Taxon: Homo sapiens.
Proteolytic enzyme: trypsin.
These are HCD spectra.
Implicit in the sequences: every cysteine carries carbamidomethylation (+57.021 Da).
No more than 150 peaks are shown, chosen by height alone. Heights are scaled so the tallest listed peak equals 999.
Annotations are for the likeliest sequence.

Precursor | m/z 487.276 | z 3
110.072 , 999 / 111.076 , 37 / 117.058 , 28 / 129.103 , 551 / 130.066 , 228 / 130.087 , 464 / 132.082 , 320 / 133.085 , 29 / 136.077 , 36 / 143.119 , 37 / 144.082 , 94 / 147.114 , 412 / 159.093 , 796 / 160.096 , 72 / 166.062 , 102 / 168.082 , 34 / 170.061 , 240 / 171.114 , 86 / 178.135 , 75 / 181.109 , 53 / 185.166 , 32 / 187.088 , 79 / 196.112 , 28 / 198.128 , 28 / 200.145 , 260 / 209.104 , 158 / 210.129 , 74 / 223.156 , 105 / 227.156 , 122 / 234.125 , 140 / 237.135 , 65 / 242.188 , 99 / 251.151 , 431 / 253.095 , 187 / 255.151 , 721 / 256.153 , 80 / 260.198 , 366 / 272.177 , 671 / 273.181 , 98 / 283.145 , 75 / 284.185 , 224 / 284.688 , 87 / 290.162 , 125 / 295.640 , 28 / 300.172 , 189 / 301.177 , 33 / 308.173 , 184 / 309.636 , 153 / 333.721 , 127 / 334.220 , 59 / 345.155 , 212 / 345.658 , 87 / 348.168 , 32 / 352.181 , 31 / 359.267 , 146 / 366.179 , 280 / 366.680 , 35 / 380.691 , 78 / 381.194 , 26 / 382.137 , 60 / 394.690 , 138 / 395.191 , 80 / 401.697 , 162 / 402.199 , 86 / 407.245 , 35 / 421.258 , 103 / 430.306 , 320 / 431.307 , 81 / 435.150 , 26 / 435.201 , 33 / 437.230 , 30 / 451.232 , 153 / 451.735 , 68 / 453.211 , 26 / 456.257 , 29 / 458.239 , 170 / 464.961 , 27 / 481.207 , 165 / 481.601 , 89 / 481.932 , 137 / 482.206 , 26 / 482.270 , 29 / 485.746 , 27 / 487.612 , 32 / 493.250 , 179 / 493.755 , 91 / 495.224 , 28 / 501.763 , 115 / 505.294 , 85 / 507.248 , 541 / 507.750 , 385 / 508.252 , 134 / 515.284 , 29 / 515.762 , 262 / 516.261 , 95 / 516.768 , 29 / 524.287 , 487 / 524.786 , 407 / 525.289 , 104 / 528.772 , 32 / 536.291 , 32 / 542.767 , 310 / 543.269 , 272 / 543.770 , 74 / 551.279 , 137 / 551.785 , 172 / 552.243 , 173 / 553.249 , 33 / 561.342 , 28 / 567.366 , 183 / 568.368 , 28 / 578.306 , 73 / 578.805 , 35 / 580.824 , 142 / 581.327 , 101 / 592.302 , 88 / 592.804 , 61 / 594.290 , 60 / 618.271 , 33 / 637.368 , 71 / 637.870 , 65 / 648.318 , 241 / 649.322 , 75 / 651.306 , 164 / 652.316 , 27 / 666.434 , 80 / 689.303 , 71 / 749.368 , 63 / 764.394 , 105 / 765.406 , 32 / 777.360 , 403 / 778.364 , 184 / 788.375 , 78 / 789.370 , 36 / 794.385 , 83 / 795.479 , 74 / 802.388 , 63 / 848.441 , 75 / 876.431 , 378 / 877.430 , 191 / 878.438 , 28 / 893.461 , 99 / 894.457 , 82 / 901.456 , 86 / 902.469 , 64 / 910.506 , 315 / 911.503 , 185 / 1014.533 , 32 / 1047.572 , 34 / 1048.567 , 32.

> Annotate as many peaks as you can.
110.072 → Imm-H
159.093 → Imm-W
272.177 → a2
129.103 → y1-H2O
524.287 → y9++
130.087 → y1-NH3
147.114 → y1
524.786 → y9++ isotope
260.198 → y2
430.306 → y4
910.506 → y8
366.179 → int(LHD)
515.762 → b8++
284.185 → y5++
300.172 → b2
911.503 → y8 isotope
308.173 → int(VHA)
567.366 → y5
551.785 → b9++ isotope
481.207 → int(HDEV)
359.267 → y3
580.824 → y10++
551.279 → b9++
481.932 → prec-NH3+++ isotope
333.721 → y6++
525.289 → y9++ 2nd isotope
421.258 → int(HAVL)
581.327 → y10++ isotope
893.461 → b7
242.188 → y2-H2O
273.181 → a2 isotope
516.261 → b8++ isotope
481.601 → prec-NH3+++
284.688 → y5++ isotope
794.385 → b6
894.457 → b7 isotope
431.307 → y4 isotope
666.434 → y6
795.479 → y7
160.096 → Imm-W isotope
637.368 → y11++
637.870 → y11++ isotope
382.137 → int(HDE)
334.220 → y6++ isotope
111.076 → Imm-H isotope
407.245 → int(VHAV)
1047.572 → y9
301.177 → b2 isotope
1048.567 → y9 isotope
482.270 → prec-NH3+++ 2nd isotope
516.768 → b8++ 2nd isotope
515.284 → y9-H2O++
495.224 → int(LHDE)
568.368 → y5 isotope

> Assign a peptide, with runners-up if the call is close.
WLLHDEVHAVLK (prob. 99%)

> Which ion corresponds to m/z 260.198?
That peak, m/z 260.198, is y2: the last 2 residues (LK), charge 1+.

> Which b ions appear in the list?
b2, b6, b7, b8 and b9.